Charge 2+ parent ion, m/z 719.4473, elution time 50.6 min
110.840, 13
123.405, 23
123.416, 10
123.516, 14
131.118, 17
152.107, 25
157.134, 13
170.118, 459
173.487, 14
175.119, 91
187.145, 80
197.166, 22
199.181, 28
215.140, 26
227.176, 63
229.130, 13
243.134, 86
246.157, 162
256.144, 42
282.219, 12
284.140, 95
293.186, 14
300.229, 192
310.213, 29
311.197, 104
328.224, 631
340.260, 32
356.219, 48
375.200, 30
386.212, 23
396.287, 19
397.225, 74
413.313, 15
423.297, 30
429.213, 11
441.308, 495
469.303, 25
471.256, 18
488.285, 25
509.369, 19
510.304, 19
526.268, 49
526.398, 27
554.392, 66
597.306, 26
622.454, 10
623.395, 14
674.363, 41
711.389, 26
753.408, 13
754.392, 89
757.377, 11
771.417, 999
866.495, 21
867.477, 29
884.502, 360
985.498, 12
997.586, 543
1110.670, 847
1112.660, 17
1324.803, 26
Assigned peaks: 175.119 (y1), 199.181 (LL-CO internal), 215.140 (LE-CO internal), 227.176 (LL internal), 229.130 (y2-NH3), 243.134 (LE internal), 246.157 (y2), 256.144 (PW-CO internal), 284.140 (PW internal), 300.229 (a2), 310.213 (b2-H2O), 311.197 (b2-NH3), 328.224 (b2), 340.260 (LLL internal), 375.200 (y3), 386.212 (y6++), 397.225 (LPW internal), 413.313 (a3), 423.297 (b3-H2O), 429.213 (WLE internal), 441.308 (b3), 471.256 (y4-NH3), 488.285 (y4), 526.268 (PWLE internal), 526.398 (a4), 554.392 (b4), 597.306 (PWLEA internal), 674.363 (y5), 753.408 (y6-H2O), 754.392 (y6-NH3), 771.417 (y6), 866.495 (y7-H2O), 867.477 (y7-NH3), 884.502 (y7), 997.586 (y8), 1110.670 (y9), 1324.803 (y10)
Ranked matches:
1. LK(+86.04)LLLPWLEAR (90%)
PTMs: hydroxyisobutyrylation on K2
Molecular formula: C70H116N16O16
Cleavages seen: 10 of 10
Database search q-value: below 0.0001
Order not shown by the fragments: none

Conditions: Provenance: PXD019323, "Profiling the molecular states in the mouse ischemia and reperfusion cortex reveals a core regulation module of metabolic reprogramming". This one is from Mus musculus. The digestion used trypsin. Instrument and fragmentation method: Q Exactive Plus, HCD.